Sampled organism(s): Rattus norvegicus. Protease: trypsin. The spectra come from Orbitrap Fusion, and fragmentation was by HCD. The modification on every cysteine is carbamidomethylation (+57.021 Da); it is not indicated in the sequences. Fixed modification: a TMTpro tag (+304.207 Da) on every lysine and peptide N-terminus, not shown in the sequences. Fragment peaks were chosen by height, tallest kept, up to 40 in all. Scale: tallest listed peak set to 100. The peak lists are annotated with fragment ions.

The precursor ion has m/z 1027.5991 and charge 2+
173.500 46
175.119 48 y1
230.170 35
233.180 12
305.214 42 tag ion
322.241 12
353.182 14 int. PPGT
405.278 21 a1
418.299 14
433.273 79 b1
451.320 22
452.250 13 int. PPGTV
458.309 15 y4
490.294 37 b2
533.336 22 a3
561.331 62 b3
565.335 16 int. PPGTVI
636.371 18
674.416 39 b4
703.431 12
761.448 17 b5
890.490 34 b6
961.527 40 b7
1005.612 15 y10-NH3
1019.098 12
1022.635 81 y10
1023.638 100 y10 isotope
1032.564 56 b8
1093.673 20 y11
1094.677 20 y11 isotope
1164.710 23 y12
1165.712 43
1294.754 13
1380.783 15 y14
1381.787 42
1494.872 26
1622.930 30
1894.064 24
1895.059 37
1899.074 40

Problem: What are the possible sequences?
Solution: QGALSEAAPPGTVIALVR
Reliability: secure, 99%

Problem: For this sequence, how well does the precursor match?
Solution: Calculated m/z: 1027.6001; error: -1.0 ppm.

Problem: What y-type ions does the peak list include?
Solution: y1, y4, y10, y11, y12 and y14.

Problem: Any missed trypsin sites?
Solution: None were missed.